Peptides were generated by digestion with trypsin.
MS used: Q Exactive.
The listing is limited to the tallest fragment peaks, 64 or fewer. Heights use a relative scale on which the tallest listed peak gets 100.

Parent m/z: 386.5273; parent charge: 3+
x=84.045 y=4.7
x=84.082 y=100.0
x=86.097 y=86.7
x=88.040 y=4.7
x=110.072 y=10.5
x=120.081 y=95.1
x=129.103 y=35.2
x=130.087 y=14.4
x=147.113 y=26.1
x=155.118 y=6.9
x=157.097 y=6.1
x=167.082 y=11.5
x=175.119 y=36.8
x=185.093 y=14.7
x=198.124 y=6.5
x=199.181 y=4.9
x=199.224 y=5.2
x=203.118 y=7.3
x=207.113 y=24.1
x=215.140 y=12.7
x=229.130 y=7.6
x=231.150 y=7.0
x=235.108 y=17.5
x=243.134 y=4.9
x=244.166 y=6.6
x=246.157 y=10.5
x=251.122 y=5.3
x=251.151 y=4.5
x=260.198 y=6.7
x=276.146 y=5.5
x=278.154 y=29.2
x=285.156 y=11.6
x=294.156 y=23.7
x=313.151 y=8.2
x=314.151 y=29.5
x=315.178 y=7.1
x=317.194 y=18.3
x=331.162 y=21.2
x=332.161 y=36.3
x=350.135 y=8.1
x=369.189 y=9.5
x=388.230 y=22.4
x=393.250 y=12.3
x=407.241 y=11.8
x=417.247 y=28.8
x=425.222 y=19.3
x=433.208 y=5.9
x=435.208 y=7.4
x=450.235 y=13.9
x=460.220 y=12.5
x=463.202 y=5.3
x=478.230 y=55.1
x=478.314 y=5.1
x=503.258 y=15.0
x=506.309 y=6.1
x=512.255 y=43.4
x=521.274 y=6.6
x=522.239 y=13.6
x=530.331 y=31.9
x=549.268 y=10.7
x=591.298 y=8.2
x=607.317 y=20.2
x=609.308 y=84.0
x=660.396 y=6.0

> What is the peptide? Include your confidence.
KSDFAPSFMK, confident

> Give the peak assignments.
84.082 is imm K-NH3, 88.040 is imm D, 120.081 is imm F, 129.103 is y1-H2O, 130.087 is y1-NH3, 147.113 is y1, 198.124 is b2-H2O, 278.154 is y2, 313.151 is b3-H2O, 331.162 is b3, 332.161 is y6-NH3++, 350.135 is int. SDF, 425.222 is y3, 450.235 is a4, 460.220 is b4-H2O, 463.202 is int. PSFM, 478.230 is b4, 512.255 is y4, 521.274 is a5, 549.268 is b5, 591.298 is y5-H2O, 609.308 is y5
Likely co-fragmented peptide: GVHIVFDAAAR [z=3] - 157.097 is b2, 175.119 is y1, 246.157 is y2, 294.156 is b3, 317.194 is y3, 388.230 is y4, 407.241 is b4, 503.258 is y5, 506.309 is b5